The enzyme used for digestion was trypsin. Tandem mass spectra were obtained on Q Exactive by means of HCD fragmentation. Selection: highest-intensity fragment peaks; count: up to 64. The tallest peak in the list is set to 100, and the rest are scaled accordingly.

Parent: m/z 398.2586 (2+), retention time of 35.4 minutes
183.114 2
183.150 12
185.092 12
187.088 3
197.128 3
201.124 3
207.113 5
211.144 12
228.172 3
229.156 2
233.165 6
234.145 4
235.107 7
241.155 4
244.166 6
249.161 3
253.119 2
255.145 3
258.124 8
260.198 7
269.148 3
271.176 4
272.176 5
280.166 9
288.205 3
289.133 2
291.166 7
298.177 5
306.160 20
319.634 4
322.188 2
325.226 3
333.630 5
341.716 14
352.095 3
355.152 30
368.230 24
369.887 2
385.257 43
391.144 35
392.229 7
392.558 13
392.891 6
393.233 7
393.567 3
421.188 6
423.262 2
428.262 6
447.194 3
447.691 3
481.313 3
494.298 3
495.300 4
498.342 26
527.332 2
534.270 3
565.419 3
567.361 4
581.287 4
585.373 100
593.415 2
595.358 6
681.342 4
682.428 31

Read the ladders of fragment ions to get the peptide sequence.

Precursor: m/z 398.2586; charge: 2+; neutral mass: 794.503 Da.

Start at 19.018 (water plus a proton) and follow the y series from the C-terminus:
y2 288.205: +269.187 = a gap consistent with L/I + R
y3 385.257: +97.052 = P
y4 498.342: +113.085 = L/I
y5 585.373: +87.031 = S
y6 682.428: +97.055 = P
Gap between the last y ion and the whole peptide (MH+): 113.08 = L/I

Starting from a proton (1.007), the b series reads from the N-terminus:
b2 211.144: +210.137 = a gap consistent with L/I + P
b3 298.177: +87.033 = S

Sequence with mass gaps: LPSLP[269.187 Da]. L is written for L/I.

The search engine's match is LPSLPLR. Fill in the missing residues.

LR accounts for the 269.187 gap (calc. 269.185).
The whole peptide comes to 794.501 Da, against 794.503 measured.

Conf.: almost certain
Labelled peaks: 183.114 -> int. SL-H2O, 183.150 -> a2, 185.092 -> int. PS, 201.124 -> int. SL, 211.144 -> b2, 271.176 -> y2-NH3, 280.166 -> b3-H2O, 288.205 -> y2, 298.177 -> b3, 341.716 -> y6 2+, 368.230 -> y3-NH3, 385.257 -> y3, 481.313 -> y4-NH3, 498.342 -> y4, 567.361 -> y5-H2O, 585.373 -> y5, 682.428 -> y6